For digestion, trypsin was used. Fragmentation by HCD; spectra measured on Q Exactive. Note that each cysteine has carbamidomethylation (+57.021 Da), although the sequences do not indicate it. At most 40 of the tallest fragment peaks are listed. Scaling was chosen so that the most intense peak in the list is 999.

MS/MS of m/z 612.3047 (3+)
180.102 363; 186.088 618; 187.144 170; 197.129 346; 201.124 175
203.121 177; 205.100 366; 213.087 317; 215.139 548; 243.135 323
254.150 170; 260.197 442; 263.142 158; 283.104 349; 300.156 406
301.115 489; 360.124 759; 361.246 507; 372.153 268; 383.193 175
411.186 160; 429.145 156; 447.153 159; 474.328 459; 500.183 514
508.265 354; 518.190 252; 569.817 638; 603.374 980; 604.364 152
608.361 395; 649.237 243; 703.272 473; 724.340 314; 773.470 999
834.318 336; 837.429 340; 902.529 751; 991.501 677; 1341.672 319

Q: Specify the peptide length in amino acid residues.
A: Its length is 17 residues.

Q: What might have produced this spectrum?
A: ANPDM(+15.99)SAMVEGIELTLK
Assignment confidence: high, 90%
Lower-ranked matches: ANPDMSAM(+15.99)VEGIELTLK [very low, 5%]
These differ only in where the modification sits.

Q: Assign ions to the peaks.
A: y7 773.470, y5 603.374, int PDM(+15.99) 360.124, y8 902.529, b2 186.088, y3 361.246, b7 703.272, y4 474.328, y2 260.197, int EGI 300.156, b8 834.318, int PDM(+15.99)SA 518.190, int PDM(+15.99)SAM 649.237, int PDM(+15.99)S 447.153

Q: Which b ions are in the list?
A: b2, b7 and b8.

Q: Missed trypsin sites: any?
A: None.

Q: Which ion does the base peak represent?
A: The signal at m/z 773.470 is annotated y7: the last 7 residues (GIELTLK), charge 1+.

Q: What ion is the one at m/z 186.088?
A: The peak at m/z 186.088 is b2: the first 2 residues (AN), charge 1+.